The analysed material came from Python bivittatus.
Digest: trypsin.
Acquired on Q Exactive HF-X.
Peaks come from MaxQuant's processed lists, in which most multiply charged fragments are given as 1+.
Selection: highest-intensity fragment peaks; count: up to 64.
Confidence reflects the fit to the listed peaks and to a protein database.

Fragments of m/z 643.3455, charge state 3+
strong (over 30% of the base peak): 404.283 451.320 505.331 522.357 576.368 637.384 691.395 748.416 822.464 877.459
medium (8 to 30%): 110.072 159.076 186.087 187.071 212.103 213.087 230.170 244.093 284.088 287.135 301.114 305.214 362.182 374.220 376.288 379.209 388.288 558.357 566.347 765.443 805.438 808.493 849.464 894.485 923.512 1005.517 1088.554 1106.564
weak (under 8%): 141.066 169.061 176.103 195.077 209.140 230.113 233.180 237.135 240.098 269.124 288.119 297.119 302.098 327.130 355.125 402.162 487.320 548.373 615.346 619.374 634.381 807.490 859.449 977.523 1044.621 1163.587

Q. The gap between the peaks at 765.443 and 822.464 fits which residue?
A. Observed 57.021, residue mass 57.021, matched to glycine (G).

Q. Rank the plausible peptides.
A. [+304.2071]-VTADGEQTGQDAK[+304.2071] 99%

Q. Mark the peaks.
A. 451.320 (y1); 522.357 (y2); 637.384 (y3); 765.443 (y4); 822.464 (y5); 923.512 (y6); 404.283 (b1); 505.331 (b2); 576.368 (b3); 691.395 (b4); 748.416 (b5); 877.459 (b6); 1005.517 (b7); 1106.564 (b8); 1163.587 (b9); 619.374 (y3-H2O); 374.220 (y4-H2O++); 805.438 (y5-NH3); 487.320 (b2-H2O); 558.357 (b3-H2O); 859.449 (b6-H2O); 1088.554 (b8-H2O); 376.288 (a1); 548.373 (a3); 849.464 (a6); 977.523 (a7); 141.066 (internal TG-H2O); 159.076 (internal TG); 186.087 (internal GQ); 187.071 (internal AD); 212.103 (internal QT-H2O); 230.113 (internal QT); 244.093 (internal QD); 269.124 (internal QTG-H2O); 284.088 (internal DGE-H2O); 287.135 (internal QTG); 288.119 (internal TAD); 301.114 (internal GQD); 302.098 (internal DGE); 402.162 (internal TGQD); 305.214 (tag ion)